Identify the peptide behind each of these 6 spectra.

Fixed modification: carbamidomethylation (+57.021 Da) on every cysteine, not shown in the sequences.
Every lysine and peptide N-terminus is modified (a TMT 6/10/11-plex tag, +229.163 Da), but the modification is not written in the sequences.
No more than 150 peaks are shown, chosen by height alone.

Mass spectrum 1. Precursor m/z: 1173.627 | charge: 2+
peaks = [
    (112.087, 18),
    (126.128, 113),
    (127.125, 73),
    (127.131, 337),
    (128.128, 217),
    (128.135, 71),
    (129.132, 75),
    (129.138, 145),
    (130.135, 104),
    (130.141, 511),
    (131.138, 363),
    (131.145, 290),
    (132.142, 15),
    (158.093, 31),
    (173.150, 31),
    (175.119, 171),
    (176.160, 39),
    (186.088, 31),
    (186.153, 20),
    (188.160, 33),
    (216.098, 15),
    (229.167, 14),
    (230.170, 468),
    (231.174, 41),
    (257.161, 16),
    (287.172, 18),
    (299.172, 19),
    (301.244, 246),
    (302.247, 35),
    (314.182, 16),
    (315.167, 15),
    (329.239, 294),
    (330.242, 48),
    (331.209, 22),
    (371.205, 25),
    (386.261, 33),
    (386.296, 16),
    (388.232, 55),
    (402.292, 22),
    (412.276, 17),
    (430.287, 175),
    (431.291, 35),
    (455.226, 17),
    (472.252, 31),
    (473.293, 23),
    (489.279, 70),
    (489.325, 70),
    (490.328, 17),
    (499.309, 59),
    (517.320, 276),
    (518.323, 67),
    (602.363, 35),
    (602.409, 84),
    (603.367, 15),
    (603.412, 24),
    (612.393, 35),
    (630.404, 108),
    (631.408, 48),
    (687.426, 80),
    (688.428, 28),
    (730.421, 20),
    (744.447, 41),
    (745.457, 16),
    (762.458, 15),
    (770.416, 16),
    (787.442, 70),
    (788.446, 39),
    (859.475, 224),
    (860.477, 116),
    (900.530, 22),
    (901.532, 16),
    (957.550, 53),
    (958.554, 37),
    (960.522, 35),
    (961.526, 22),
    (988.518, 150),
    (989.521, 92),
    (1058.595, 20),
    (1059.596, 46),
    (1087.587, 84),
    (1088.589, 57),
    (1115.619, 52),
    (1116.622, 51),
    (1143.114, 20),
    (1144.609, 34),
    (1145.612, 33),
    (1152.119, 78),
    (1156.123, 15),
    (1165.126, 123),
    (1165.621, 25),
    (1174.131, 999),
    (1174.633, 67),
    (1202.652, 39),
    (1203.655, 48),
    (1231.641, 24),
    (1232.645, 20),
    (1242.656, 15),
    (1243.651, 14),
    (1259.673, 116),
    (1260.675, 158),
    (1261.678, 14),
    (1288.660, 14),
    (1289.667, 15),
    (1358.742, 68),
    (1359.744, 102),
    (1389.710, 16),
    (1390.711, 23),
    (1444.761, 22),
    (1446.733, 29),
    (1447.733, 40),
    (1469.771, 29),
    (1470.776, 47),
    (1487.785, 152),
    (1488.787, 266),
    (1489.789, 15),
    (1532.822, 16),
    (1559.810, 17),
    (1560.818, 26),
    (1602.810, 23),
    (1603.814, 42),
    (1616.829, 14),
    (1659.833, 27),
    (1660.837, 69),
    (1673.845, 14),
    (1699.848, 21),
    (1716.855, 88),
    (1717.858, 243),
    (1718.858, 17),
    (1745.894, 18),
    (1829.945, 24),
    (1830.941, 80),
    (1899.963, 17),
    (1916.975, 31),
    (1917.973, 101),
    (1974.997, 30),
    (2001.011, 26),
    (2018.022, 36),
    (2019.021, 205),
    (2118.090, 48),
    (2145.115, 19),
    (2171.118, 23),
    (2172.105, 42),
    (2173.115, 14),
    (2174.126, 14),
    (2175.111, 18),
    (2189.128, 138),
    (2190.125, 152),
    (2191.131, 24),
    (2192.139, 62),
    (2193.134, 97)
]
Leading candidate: VTSLGGDEVGSGTGIGQITGGVR 99%
Ions assigned:
112.087 imm(R-NH3)
126.128 tag reporter
127.125 tag reporter
127.131 tag reporter
128.128 tag reporter
128.135 tag reporter
129.132 tag reporter
129.138 tag reporter
130.135 tag reporter
130.141 tag reporter
131.138 tag reporter
131.145 tag reporter
132.142 tag reporter isotope
158.093 y1-NH3
175.119 y1
186.088 int. GQ
216.098 int. GTG
230.170 cleaved tag
231.174 cleaved tag isotope
257.161 y2-NH3
299.172 int. IGQ
301.244 a1
302.247 a1 isotope
314.182 y3-NH3
315.167 int. SLGG
329.239 b1
330.242 b1 isotope
331.209 y3
371.205 y4-NH3
388.232 y4
402.292 a2
412.276 b2-H2O
430.287 b2
431.291 b2 isotope
472.252 y5-NH3
489.279 y5
489.325 a3
490.328 a3 isotope
499.309 b3-H2O
517.320 b3
518.323 b3 isotope
602.363 y6
602.409 a4
603.367 y6 isotope
603.412 a4 isotope
612.393 b4-H2O
630.404 b4
631.408 b4 isotope
687.426 b5
688.428 b5 isotope
730.421 y7
744.447 b6
745.457 b6 isotope
770.416 y8-NH3
787.442 y8
788.446 y8 isotope
859.475 b7
860.477 b7 isotope
900.530 y9
901.532 y9 isotope
957.550 y10
958.554 y10 isotope
960.522 a8
961.526 a8 isotope
988.518 b8
989.521 b8 isotope
1058.595 y11
1059.596 a9
1087.587 b9
1088.589 b9 isotope
1115.619 y12
1116.622 y12 isotope
1144.609 b10
1145.612 b10 isotope
1165.126 parent-NH3^2+
1165.621 parent-NH3^2+ isotope
1202.652 y13
1203.655 y13 isotope
1231.641 b11
1232.645 b11 isotope
1242.656 y14-NH3
1243.651 y14-NH3 isotope
1259.673 y14
1260.675 a12
1261.678 a12 isotope
1288.660 b12
1289.667 b12 isotope
1358.742 y15
1359.744 y15 isotope
1389.710 b13
1390.711 b13 isotope
1446.733 b14
1447.733 b14 isotope
1469.771 y16-H2O
1470.776 y16-H2O isotope
1487.785 y16
1488.787 y16 isotope
1489.789 y16 2nd isotope
1559.810 b15
1560.818 b15 isotope
1602.810 y17
1603.814 y17 isotope
1616.829 b16
1659.833 y18
1716.855 y19
1829.945 y20
1916.975 y21
2001.011 y22-NH3
2018.022 y22

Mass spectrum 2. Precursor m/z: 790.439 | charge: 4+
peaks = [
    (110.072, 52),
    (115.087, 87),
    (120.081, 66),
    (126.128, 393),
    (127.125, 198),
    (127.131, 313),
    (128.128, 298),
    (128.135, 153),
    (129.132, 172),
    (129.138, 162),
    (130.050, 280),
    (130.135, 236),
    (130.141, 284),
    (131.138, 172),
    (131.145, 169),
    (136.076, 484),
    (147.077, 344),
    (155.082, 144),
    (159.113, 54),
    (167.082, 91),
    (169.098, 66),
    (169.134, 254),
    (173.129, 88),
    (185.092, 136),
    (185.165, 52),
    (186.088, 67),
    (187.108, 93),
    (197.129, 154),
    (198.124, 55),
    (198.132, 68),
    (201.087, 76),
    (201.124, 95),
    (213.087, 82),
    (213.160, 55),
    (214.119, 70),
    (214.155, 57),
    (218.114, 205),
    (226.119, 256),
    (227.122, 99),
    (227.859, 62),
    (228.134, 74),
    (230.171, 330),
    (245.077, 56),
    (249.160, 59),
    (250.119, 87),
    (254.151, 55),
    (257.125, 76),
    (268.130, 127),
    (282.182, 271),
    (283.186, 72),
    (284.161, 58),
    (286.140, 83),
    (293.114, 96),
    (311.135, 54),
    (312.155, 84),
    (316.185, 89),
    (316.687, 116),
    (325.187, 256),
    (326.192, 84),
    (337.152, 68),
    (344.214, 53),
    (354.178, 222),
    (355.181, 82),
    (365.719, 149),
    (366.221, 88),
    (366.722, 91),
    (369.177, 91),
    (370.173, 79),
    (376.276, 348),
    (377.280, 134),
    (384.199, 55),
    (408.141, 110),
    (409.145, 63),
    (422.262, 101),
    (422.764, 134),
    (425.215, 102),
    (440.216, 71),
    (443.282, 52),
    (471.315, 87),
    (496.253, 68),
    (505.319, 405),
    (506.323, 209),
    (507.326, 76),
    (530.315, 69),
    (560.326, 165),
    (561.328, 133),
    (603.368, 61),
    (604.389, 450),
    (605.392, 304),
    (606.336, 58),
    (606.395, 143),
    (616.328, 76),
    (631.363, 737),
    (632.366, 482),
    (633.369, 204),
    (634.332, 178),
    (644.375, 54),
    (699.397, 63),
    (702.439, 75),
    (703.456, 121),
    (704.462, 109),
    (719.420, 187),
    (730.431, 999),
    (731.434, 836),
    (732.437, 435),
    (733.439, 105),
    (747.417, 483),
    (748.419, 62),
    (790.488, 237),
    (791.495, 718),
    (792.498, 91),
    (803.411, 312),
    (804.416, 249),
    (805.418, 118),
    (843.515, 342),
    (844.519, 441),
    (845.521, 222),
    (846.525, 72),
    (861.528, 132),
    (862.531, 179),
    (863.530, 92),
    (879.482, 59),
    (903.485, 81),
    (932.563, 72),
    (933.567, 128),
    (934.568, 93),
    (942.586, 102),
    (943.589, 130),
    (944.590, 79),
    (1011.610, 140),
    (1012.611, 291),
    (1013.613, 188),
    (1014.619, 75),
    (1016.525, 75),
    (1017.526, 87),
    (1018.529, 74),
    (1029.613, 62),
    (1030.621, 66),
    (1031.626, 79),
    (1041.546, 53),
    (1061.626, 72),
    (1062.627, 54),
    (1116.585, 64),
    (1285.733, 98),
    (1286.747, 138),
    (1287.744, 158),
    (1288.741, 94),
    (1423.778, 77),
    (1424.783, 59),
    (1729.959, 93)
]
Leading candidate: TTQAVIVSIYEDPVQPQQAASVVEK 99%
Ions assigned:
126.128 tag reporter
127.125 tag reporter
127.131 tag reporter
128.128 tag reporter
128.135 tag reporter
129.132 tag reporter
129.138 tag reporter
130.135 tag reporter
130.141 tag reporter
131.138 tag reporter
131.145 tag reporter
136.076 imm(Y)
230.171 cleaved tag
312.155 int. DPV
325.187 int. PVQ
326.192 int. PVQ isotope
354.178 int. QPQ
355.181 int. QPQ isotope
376.276 y1
377.280 y1 isotope
408.141 int. YED
409.145 int. YED isotope
422.262 y6-H2O^2+
425.215 int. PQQA
440.216 int. DPVQ
496.253 int. PQQAA
505.319 y2
506.323 y2 isotope
507.326 y2 2nd isotope
560.326 b3
603.368 a4
604.389 y3
605.392 y3 isotope
606.395 y3 2nd isotope
631.363 b4
632.366 b4 isotope
633.369 b4 2nd isotope
702.439 a5
703.456 y4
704.462 y4 isotope
730.431 b5
731.434 b5 isotope
732.437 b5 2nd isotope
733.439 b5 3rd isotope
843.515 b6
861.528 y6
932.563 y7
942.586 b7
1011.610 b8-H2O
1029.613 b8
1030.621 b8 isotope
1031.626 b8 2nd isotope
1285.733 y10
1286.747 y10 isotope
1287.744 b10-H2O
1288.741 b10-H2O isotope

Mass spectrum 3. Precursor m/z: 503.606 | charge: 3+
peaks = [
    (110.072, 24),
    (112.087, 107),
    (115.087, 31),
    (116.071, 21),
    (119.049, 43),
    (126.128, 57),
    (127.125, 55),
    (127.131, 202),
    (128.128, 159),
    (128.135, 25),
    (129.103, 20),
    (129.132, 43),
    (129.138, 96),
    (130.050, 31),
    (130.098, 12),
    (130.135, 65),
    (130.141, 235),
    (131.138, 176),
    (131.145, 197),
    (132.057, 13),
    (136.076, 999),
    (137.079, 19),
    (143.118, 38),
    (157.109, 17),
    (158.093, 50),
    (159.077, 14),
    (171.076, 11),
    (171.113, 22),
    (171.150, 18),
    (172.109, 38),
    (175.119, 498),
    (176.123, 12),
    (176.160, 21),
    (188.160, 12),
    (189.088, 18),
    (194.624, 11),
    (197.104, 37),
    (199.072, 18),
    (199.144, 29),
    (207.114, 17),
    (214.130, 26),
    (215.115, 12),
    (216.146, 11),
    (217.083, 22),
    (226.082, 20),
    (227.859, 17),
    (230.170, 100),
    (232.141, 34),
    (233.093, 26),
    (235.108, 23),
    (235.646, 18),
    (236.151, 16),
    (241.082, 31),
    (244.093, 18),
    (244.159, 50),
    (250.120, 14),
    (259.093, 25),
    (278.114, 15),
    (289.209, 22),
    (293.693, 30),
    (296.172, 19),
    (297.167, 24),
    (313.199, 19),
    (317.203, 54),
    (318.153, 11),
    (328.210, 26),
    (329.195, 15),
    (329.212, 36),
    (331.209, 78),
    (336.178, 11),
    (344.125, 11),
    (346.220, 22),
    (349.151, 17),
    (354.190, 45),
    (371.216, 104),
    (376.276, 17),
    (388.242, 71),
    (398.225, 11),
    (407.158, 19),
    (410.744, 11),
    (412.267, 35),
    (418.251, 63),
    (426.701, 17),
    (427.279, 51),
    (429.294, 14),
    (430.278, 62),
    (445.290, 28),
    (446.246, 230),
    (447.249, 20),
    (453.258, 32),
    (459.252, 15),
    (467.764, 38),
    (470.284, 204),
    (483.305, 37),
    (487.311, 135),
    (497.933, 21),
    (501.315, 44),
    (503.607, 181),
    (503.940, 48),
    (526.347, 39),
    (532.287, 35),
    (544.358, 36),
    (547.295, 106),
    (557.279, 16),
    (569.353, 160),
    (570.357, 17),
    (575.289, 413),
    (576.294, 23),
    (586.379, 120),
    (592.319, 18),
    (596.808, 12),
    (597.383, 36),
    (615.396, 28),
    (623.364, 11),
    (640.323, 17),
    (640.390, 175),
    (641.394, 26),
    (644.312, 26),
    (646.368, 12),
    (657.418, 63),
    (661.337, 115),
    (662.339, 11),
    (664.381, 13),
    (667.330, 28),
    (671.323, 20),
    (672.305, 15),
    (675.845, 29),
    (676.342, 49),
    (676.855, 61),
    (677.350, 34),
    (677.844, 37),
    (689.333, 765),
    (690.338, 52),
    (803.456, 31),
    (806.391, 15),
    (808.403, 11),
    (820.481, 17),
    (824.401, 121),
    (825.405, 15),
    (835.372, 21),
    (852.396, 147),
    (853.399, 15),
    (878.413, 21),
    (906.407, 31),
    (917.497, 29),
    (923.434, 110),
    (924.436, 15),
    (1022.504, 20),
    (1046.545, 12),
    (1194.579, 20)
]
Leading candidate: SEENYAVVGRR 99%
Ions assigned:
112.087 imm(R-NH3)
126.128 tag reporter
127.125 tag reporter
127.131 tag reporter
128.128 tag reporter
128.135 tag reporter
129.132 tag reporter
129.138 tag reporter
130.135 tag reporter
130.141 tag reporter
131.138 tag reporter
131.145 tag reporter
136.076 imm(Y)
137.079 imm(Y) isotope
143.118 int. AV-CO
157.109 y1-H2O
158.093 y1-NH3
171.113 int. AV
171.150 int. VV-CO
175.119 y1
176.123 y1 isotope
194.624 y3^2+
199.144 int. VV
207.114 int. YA-CO
214.130 int. GR
226.082 int. EN-H2O
230.170 cleaved tag
235.108 int. YA
235.646 y4-NH3^2+
241.082 int. EE-H2O
244.093 int. EN
244.159 y4^2+
250.120 int. NY-CO
259.093 int. EE
278.114 int. NY
289.209 a1
293.693 y5^2+
313.199 int. VGR
317.203 b1
329.212 y6^2+
349.151 int. NYA
371.216 y3-NH3
388.242 y3
407.158 int. ENY
410.744 y7^2+
412.267 int. VVGR
418.251 a2
446.246 b2
447.249 b2 isotope
459.252 y8-NH3^2+
467.764 y8^2+
470.284 y4-NH3
487.311 y4
497.933 parent-NH3^3+
503.607 parent^3+
503.940 parent^3+ isotope
532.287 y9^2+
547.295 a3
557.279 b3-H2O
569.353 y5-NH3
570.357 y5-NH3 isotope
575.289 b3
576.294 b3 isotope
586.379 y5
596.808 y10^2+
640.390 y6-NH3
641.394 y6-NH3 isotope
657.418 y6
661.337 a4
662.339 a4 isotope
671.323 b4-H2O
672.305 b4-NH3
689.333 b4
690.338 b4 isotope
803.456 y7-NH3
820.481 y7
824.401 a5
825.405 a5 isotope
835.372 b5-NH3
852.396 b5
853.399 b5 isotope
906.407 b6-NH3
917.497 y8-NH3
923.434 b6
924.436 b6 isotope
1022.504 b7
1046.545 y9-NH3

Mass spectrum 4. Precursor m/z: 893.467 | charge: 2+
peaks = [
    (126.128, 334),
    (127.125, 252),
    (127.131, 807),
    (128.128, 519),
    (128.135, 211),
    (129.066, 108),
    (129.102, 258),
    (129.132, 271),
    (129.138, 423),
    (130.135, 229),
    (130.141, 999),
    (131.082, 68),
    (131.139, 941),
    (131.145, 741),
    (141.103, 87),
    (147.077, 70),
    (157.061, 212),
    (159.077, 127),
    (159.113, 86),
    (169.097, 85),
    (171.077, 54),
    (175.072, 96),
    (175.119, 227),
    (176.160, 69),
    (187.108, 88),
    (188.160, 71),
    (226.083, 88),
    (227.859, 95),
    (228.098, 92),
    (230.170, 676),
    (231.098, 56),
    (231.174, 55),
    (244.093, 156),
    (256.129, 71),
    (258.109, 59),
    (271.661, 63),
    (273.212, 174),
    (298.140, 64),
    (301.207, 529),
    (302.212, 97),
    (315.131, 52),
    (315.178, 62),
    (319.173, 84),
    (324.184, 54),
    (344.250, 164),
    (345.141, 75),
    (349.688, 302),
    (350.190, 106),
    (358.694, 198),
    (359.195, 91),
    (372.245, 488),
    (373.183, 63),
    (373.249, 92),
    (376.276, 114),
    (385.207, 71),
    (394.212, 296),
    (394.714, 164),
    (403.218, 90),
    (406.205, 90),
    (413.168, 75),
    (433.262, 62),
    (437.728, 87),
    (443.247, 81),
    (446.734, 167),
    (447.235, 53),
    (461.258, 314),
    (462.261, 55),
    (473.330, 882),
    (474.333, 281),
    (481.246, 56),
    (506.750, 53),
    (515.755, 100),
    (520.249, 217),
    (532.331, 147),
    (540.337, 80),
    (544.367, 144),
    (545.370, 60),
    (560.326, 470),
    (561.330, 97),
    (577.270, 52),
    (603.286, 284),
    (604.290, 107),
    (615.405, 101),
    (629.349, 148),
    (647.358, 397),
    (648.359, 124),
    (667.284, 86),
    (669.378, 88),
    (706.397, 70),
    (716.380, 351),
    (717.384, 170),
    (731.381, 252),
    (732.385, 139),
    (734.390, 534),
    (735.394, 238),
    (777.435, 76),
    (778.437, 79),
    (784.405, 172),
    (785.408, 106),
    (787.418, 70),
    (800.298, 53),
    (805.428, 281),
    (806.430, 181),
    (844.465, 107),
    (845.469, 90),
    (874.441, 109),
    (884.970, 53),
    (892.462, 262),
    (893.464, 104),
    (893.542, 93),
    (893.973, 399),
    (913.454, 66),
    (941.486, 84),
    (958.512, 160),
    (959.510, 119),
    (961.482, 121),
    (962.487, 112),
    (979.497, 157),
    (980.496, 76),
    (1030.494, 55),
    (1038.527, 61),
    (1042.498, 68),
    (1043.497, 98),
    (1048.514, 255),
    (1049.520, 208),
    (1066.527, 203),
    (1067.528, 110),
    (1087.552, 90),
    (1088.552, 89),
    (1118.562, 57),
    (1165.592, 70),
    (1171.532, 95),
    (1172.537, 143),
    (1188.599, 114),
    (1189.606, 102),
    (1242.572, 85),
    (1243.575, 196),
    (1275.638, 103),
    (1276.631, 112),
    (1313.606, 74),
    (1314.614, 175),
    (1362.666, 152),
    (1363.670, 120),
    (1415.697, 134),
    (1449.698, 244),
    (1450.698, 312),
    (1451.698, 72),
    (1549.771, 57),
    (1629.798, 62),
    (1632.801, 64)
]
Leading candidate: AAPAEDEEEAAPK 99%
Ions assigned:
126.128 tag reporter
127.125 tag reporter
127.131 tag reporter
128.128 tag reporter
128.135 tag reporter
129.132 tag reporter
129.138 tag reporter
130.135 tag reporter
130.141 tag reporter
131.139 tag reporter
131.145 tag reporter
230.170 cleaved tag
231.174 cleaved tag isotope
273.212 a1
298.140 int. PAE
301.207 b1
302.212 b1 isotope
344.250 a2
372.245 b2
373.249 b2 isotope
376.276 y1
413.168 int. PAED
473.330 y2
474.333 y2 isotope
540.337 b4
544.367 y3
545.370 y3 isotope
615.405 y4
669.378 b5
784.405 b6
785.408 b6 isotope
893.464 parent^2+
913.454 b7
1042.498 b8
1171.532 b9
1242.572 b10
1313.606 b11

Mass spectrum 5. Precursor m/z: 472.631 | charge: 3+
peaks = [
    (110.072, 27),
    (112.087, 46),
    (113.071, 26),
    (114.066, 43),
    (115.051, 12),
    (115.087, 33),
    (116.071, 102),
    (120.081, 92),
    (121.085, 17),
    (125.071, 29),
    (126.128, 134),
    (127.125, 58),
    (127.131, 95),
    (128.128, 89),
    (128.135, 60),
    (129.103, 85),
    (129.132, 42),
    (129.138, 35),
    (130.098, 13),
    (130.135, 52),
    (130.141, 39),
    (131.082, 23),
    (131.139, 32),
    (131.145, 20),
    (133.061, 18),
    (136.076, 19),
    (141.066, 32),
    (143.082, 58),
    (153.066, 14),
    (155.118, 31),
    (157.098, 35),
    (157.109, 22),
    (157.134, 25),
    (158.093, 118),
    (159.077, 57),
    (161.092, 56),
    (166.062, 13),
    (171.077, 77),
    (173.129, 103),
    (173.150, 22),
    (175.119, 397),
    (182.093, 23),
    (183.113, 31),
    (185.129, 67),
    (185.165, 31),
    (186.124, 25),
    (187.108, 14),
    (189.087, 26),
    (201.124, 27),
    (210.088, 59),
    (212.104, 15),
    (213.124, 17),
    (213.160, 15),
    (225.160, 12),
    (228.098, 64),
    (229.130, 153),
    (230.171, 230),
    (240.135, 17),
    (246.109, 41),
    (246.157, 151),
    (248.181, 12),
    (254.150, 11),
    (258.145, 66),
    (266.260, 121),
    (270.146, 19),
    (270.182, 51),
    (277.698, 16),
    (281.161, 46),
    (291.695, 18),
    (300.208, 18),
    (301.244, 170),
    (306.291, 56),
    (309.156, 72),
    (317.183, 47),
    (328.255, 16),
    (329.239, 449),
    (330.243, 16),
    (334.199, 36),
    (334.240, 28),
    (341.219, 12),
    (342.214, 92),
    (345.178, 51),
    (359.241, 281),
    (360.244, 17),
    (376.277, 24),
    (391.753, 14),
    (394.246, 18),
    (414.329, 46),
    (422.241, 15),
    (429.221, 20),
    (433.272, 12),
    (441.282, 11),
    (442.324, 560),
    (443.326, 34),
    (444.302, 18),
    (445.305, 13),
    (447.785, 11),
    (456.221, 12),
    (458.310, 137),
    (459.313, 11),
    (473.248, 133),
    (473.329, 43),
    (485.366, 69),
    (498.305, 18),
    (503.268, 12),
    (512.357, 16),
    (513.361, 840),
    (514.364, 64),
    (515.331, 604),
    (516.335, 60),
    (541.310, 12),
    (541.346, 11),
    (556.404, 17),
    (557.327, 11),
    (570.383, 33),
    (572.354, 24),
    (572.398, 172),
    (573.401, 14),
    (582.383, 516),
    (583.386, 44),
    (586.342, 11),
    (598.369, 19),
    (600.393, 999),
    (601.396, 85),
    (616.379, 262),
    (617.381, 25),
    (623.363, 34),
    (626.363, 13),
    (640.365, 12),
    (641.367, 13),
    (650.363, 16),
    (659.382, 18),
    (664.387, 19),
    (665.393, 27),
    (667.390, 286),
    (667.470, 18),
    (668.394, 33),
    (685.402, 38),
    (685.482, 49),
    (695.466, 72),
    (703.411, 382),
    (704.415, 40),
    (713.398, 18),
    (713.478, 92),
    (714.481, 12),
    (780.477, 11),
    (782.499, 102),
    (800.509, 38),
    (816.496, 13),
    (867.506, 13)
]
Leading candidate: VLASLSTGVIAR 99%
Ions assigned:
112.087 imm(R-NH3)
126.128 tag reporter
127.125 tag reporter
127.131 tag reporter
128.128 tag reporter
128.135 tag reporter
129.103 int. GV-CO
129.132 tag reporter
129.138 tag reporter
130.135 tag reporter
130.141 tag reporter
131.082 int. AS-CO
131.139 tag reporter
131.145 tag reporter
141.066 int. AS-H2O
157.098 int. GV
157.109 y1-H2O
157.134 int. LA-CO
158.093 y1-NH3
159.077 int. AS
161.092 int. ST-CO
171.077 int. ST-H2O
173.129 int. SL-CO
175.119 y1
183.113 int. SL-H2O
185.129 int. LA
185.165 int. VI-CO
189.087 int. ST
201.124 int. SL
213.160 int. VI
228.098 int. STG-H2O
229.130 y2-NH3
230.171 cleaved tag
240.135 int. TGV-H2O
246.109 int. STG
246.157 y2
258.145 int. TGV
270.182 int. GVI
301.244 a1
329.239 b1
330.243 b1 isotope
341.219 int. GVIA
342.214 y3-NH3
345.178 int. STGV
359.241 y3
360.244 y3 isotope
414.329 a2
441.282 y4-NH3
442.324 b2
443.326 b2 isotope
458.310 y4
459.313 y4 isotope
485.366 a3
498.305 y5-NH3
513.361 b3
514.364 b3 isotope
515.331 y5
516.335 y5 isotope
572.398 a4
573.401 a4 isotope
582.383 b4-H2O
583.386 b4-H2O isotope
598.369 y6-H2O
600.393 b4
601.396 b4 isotope
616.379 y6
617.381 y6 isotope
685.402 y7-H2O
685.482 a5
695.466 b5-H2O
703.411 y7
704.415 y7 isotope
713.478 b5
714.481 b5 isotope
782.499 b6-H2O
800.509 b6
816.496 y8

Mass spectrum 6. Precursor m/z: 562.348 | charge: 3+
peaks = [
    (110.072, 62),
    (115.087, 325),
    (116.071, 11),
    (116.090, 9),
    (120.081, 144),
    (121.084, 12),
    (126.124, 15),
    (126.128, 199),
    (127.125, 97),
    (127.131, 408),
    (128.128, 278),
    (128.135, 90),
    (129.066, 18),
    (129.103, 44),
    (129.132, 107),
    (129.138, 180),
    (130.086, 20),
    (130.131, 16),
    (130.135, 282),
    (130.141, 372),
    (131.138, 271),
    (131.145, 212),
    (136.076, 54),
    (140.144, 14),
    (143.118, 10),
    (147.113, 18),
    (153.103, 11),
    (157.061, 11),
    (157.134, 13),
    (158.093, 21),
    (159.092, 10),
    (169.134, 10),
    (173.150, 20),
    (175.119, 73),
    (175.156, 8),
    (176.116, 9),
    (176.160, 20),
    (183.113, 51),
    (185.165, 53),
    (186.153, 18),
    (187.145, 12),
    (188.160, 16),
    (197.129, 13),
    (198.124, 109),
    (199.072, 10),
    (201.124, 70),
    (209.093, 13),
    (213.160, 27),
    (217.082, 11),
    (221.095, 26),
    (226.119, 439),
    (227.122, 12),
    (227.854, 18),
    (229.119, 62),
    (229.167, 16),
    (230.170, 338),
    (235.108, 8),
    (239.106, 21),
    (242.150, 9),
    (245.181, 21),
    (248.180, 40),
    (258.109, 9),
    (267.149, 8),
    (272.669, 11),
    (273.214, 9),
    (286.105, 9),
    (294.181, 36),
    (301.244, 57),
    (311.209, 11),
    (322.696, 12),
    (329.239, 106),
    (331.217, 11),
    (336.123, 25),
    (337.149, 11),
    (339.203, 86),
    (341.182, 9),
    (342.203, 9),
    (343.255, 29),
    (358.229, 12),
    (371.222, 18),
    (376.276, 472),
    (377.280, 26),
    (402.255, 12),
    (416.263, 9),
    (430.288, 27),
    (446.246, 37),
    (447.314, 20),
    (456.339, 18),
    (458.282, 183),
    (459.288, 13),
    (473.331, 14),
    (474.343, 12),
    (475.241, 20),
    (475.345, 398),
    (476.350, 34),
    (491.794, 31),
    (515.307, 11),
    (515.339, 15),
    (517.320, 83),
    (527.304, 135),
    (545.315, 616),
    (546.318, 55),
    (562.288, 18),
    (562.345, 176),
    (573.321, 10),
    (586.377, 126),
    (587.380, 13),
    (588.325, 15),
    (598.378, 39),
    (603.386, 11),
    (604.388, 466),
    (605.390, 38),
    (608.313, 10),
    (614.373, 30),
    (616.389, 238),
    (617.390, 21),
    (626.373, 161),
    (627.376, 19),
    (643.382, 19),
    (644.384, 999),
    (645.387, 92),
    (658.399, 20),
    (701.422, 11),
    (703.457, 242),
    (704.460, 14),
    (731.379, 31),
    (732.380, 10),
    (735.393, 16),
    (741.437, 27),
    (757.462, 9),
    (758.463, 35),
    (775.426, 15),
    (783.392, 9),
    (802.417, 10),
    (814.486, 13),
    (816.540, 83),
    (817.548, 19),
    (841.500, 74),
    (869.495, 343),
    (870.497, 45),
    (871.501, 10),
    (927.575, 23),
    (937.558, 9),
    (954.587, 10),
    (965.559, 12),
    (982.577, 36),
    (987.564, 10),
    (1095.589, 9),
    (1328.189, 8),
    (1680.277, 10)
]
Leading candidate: VESVPQLVEVK 99%
Ions assigned:
126.124 tag reporter
126.128 tag reporter
127.125 tag reporter
127.131 tag reporter
128.128 tag reporter
128.135 tag reporter
129.132 tag reporter
129.138 tag reporter
130.131 tag reporter
130.135 tag reporter
130.141 tag reporter
131.138 tag reporter
131.145 tag reporter
169.134 int. VP-CO
185.165 int. LV-CO
197.129 int. VP
198.124 int. PQ-CO
199.072 int. ES-H2O
201.124 int. VE-CO
213.160 int. LV
217.082 int. ES
226.119 int. PQ
227.122 int. PQ isotope
229.119 int. VE
230.170 cleaved tag
242.150 int. QL
294.181 y3-NH3^2+
301.244 a1
329.239 b1
339.203 int. PQL
342.203 int. LVE
376.276 y1
377.280 y1 isotope
430.288 a2
458.282 b2
459.288 b2 isotope
475.345 y2
476.350 y2 isotope
517.320 a3
527.304 b3-H2O
545.315 b3
546.318 b3 isotope
562.345 parent^3+
586.377 y3-H2O
587.380 y3-H2O isotope
604.388 y3
605.390 y3 isotope
616.389 a4
617.390 a4 isotope
626.373 b4-H2O
627.376 b4-H2O isotope
644.384 b4
645.387 b4 isotope
703.457 y4
704.460 y4 isotope
741.437 b5
816.540 y5
817.548 y5 isotope
841.500 a6
869.495 b6
870.497 b6 isotope
871.501 b6 2nd isotope
927.575 y6-NH3
954.587 a7
965.559 b7-NH3
982.577 b7

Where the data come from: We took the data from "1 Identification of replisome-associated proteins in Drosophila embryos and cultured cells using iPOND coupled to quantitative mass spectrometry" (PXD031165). The sample originates from Drosophila melanogaster. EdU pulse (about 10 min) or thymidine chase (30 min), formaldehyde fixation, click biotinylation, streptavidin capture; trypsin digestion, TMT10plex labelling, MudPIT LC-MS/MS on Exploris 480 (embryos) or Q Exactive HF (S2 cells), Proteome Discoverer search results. Experimental condition: extract: iPOND streptavidin pull-down of EdU-labelled nascent chromatin; multiplexed conditions: EdU pulse and thymidine chase replicates. The protein sample was treated with trypsin for digestion. Fragmentation by HCD.